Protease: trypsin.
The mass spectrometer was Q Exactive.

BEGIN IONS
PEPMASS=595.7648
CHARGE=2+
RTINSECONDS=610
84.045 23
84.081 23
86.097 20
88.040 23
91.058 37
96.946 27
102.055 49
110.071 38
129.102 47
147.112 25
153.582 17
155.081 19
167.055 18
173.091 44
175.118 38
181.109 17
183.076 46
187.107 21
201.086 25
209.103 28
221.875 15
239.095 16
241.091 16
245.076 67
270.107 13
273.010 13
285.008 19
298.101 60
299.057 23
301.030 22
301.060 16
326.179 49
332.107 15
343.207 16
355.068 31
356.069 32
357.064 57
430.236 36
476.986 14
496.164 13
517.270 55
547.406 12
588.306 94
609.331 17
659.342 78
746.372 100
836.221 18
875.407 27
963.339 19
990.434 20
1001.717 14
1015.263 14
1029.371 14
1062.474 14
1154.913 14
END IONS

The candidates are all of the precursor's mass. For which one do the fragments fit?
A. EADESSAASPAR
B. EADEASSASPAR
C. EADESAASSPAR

The answer is C, EADESAASSPAR. Looking at matched b and y ions, we get 8 for A, 8 for B and 10 for C.

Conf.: firm
Identified fragments:
immonium E-18: 84.05
immonium D: 88.04
a1: 102.06
a2: 173.09
y1: 175.12
b2-18: 183.08
b2: 201.09
internal DE: 245.08
b3-18: 298.10
y3-17: 326.18
internal DES: 332.11
y3: 343.21
y4: 430.24
y5: 517.27
y6: 588.31
y7: 659.34
y8: 746.37
y9: 875.41
y10: 990.43